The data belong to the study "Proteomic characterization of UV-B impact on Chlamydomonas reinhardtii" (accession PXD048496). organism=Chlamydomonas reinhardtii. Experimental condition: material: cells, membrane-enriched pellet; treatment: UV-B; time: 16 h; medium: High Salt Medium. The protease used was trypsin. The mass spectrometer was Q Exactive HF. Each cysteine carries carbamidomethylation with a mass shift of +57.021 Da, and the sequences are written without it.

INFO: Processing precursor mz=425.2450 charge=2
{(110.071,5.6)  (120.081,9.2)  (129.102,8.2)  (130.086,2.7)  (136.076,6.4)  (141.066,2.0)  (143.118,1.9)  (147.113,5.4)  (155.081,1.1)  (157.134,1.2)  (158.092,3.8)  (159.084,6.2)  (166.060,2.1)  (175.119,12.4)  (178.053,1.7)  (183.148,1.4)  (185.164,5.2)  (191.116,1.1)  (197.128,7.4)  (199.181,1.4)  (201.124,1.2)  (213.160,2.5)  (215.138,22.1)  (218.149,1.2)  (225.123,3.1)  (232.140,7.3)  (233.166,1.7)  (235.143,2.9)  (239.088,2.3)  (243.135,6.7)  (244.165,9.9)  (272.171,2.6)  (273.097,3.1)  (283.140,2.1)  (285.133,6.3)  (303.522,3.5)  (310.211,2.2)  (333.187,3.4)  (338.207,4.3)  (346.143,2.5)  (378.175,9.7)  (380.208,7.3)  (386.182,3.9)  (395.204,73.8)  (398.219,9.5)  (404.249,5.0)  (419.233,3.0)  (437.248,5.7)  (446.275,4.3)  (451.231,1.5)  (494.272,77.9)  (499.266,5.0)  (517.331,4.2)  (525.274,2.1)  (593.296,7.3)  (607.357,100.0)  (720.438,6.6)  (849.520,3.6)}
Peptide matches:
#1 ELLVYGR	confident, 99%
Formula: C39H64N10O11; Monoisotopic mass: 848.4756 Da; Precursor error: -0.2 ppm; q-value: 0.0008; Neutral mass: 848.475 Da; Residues the ladder does not order: none
Identified fragments: {"136.076": "imm. Y", "158.092": "y1-NH3+", "175.119": "y1+", "185.164": "internal LV-CO", "213.160": "internal LV", "215.138": "a2+", "225.123": "b2-H2O+", "232.140": "y2+", "243.135": "b2+", "338.207": "b3-H2O+", "378.175": "y3-NH3+", "395.204": "y3+", "494.272": "y4+", "607.357": "y5+", "720.438": "y6+"}